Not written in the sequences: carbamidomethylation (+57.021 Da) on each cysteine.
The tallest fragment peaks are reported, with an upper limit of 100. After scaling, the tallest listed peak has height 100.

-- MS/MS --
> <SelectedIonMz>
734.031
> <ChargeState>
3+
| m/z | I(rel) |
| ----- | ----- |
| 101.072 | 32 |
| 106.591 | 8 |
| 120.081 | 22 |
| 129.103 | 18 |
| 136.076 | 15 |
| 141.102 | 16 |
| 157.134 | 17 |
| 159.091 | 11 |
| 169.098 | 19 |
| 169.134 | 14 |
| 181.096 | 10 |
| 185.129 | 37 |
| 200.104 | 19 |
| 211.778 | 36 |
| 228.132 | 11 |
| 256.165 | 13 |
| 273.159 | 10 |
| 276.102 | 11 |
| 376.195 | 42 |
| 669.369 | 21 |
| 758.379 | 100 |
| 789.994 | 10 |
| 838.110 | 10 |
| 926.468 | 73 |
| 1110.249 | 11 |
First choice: LAAQGWSSVVQM(+15.99)PAPVADGSGR (prob. 0.60)
Neutral mass: 2199.071 Da
Peaks accounted for: 376.195: y4, 758.379: y8, 926.468: y10, 185.129: b2, 256.165: b3, 157.134: a2, 141.102: int PA-CO, 169.098: int PA, 200.104: int AQ, 228.132: int VQ, 276.102: int QM(+15.99), 101.072: imm Q, 159.091: imm W

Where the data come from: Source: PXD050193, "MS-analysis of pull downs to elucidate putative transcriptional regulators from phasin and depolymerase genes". The sample was sourced from Cupriavidus necator H16. The sample: strain: Re2058/pCB113 (derived from H16); material: promoter pull-down eluate from crude protein extract; medium: mineral salts medium with canola oil and urea; treatment: promoter DNA pull-down. Peptides were produced with trypsin as the protease. The instrument in this experiment was Q Exactive HF. Note that fragments of known charge are reported as if singly charged.